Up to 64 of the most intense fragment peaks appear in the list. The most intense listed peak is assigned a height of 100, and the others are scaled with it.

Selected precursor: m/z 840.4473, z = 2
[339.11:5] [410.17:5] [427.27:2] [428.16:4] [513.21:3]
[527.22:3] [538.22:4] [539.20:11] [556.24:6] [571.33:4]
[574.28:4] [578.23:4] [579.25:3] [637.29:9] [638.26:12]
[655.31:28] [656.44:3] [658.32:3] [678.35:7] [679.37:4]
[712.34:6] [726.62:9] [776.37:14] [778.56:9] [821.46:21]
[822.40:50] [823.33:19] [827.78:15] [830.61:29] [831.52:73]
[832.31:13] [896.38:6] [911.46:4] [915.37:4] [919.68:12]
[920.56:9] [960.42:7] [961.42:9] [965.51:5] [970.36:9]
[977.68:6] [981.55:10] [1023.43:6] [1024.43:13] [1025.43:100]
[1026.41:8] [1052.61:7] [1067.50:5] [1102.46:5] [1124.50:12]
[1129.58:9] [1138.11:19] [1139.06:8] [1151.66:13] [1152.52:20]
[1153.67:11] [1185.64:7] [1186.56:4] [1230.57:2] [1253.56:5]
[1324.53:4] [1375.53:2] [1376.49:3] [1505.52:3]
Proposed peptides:
  QVQAEVPGSPIFVM(+15.99)R(+6.02) - near certain, 98%
PTMs: oxidation on M14 and a heavy SILAC label on R15
Mass error: -0.5 ppm
Share of listed intensity explained: 42%
Bonds covered: 6 of 14
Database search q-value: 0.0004
Source protein: Acetyl-CoA carboxylase 1 (ACACA, Q13085)
Protein positions: 336-350
Order not fixed by the main ion series: V2-Q3, A4-E5, P7-S9, P10-I11, F12-R15
Assignments: b3-NH3 at 339.11; y9^2 at 513.21; b5-H2O at 538.22; b5-NH3 at 539.20; y4 at 574.28; b6-H2O at 637.29; b6-NH3 at 638.26; b6 at 655.31; b6 isotope at 656.44; y14^2 at 776.37; parent-H2O^2 at 831.52; b9 at 896.38; y8-NH3 at 911.46; a10 at 965.51; y9 at 1025.43; y9 isotope at 1026.41; y10 at 1124.50; y12 at 1324.53

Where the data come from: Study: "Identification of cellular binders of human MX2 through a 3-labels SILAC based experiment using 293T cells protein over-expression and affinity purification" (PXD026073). The analysed material came from Homo sapiens. Experimental condition: strain: 293T; material: cell lysate; extract: streptavidin affinity purification. Proteolysis was carried out with trypsin. The measurements were made on LTQ Orbitrap Velos. Low-resolution MS/MS; allow 0.5 m/z on fragment masses.